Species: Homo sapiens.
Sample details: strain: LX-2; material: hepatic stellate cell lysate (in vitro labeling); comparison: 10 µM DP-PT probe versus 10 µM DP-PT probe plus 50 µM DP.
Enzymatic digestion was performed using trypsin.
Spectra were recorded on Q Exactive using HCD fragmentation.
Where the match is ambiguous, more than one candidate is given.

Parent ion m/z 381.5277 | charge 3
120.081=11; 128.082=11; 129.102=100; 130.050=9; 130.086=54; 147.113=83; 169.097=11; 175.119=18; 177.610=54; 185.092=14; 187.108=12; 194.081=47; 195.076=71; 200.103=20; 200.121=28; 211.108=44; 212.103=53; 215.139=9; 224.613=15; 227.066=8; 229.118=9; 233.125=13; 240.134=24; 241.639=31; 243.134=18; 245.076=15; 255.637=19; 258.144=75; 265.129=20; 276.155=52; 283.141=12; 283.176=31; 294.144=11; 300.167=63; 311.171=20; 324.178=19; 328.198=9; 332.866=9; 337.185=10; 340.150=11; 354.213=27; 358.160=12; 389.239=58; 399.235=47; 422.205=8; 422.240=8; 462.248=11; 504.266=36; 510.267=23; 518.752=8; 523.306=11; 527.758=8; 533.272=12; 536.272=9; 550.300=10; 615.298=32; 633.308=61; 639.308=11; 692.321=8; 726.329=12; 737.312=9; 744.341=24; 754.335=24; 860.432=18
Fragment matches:
ion	m/z
y1	147.113
y2	276.155
y3	389.239
y4	504.266
y8^2	536.272
b2	200.103
b5	639.308
b6	754.335
y1-H2O	129.102
y1-NH3	130.086
y2-H2O	258.144
y8-NH3^2	527.758
b6-NH3	737.312
internal DLE-H2O	340.150
internal DLE	358.160
Assignment: AQYYLDLEK
Posterior probability: 0.99
Modifications: none; Elemental formula: C53H79N11O17; Mass error: -3.7 ppm; Cleavages seen: 6 of 8; Species: Homo sapiens; Observed mass: 1141.561 Da